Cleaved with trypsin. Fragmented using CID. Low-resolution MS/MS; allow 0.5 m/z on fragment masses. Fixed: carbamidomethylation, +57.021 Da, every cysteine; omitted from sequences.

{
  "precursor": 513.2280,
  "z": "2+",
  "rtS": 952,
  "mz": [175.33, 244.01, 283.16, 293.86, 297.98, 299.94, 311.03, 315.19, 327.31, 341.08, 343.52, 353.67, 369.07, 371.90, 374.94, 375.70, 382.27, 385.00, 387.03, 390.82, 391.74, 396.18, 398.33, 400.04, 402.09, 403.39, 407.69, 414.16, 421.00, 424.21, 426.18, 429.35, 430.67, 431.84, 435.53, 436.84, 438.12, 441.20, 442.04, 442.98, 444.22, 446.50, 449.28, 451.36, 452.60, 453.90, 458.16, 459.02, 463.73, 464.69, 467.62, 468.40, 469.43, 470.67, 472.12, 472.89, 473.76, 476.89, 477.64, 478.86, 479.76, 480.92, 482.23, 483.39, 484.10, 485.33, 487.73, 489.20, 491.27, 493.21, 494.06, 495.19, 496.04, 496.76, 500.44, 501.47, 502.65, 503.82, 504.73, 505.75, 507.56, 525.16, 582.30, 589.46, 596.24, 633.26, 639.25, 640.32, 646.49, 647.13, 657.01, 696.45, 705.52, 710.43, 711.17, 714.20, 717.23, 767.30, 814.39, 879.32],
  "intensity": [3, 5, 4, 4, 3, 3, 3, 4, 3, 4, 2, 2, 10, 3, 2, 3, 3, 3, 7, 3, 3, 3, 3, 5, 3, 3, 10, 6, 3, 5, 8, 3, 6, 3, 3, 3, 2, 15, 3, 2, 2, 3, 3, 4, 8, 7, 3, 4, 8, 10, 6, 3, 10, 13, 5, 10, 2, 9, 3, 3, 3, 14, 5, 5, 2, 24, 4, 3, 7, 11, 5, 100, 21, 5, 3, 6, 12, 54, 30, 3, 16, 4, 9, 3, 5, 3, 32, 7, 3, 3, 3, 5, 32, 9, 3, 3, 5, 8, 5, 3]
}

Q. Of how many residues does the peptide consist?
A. A total of 12 residues.

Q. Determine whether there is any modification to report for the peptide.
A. The answer is no.

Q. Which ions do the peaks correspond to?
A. y4 at 525.16; y5 +G at 582.30; y6 +G at 639.25; y7 +A at 710.43; y8 +G at 767.30; y10++ +GG at 441.20; b7 at 444.22; b11 at 879.32; b6-H2O at 369.07; b7-H2O at 426.18; precursor-H2O++ at 503.82; y6 isotope at 640.32

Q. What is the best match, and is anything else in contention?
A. SGGGGAGGACFK
Confidence: high
Other candidates: none

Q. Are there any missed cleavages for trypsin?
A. None.